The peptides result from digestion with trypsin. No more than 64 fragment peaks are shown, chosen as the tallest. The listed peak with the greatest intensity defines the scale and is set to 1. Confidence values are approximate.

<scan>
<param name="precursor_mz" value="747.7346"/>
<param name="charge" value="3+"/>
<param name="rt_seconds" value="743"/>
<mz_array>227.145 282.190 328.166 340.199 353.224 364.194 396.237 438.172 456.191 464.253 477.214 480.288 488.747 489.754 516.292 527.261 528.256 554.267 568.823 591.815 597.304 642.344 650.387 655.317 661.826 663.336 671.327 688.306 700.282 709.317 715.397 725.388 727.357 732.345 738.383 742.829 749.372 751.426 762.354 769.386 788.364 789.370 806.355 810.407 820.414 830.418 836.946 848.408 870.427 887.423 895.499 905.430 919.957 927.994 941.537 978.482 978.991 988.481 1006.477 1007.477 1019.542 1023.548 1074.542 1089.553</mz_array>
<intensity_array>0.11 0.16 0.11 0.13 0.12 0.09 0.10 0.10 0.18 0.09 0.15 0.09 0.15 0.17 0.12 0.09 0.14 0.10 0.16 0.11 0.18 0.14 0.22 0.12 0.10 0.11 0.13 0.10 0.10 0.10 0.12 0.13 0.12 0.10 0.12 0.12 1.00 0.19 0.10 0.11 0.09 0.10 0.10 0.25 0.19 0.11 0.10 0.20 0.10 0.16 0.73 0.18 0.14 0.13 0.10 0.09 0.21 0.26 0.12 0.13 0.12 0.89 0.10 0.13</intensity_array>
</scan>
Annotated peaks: 480.288 is y4, 650.387 is y6 +VA, 751.426 is y7 +T, 895.499 is y9 +GS, 1023.548 is y10 +Q, 568.823 is y11^2+ +L, 848.408 is b8, 905.430 is b9 +G, 1006.477 is b10 +T, 810.407 is y16-NH3^2+, 353.224 is b4-H2O, 830.418 is b8-H2O, 887.423 is b9-H2O, 988.481 is b10-H2O, 820.414 is a8, 978.482 is a10, 1007.477 is b10 iso1
Best hit: VTVAYAENGTVLQGSTVAAVYK (fairly confident, 90%)
PTMs: none | Formula: C100H161N25O33 | Intensity explained: 39% | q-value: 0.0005 | Precursor neutral mass: 2240.182 Da | Order not shown by the fragments: V1-N8, G14-S15, V17-A18, A19-K22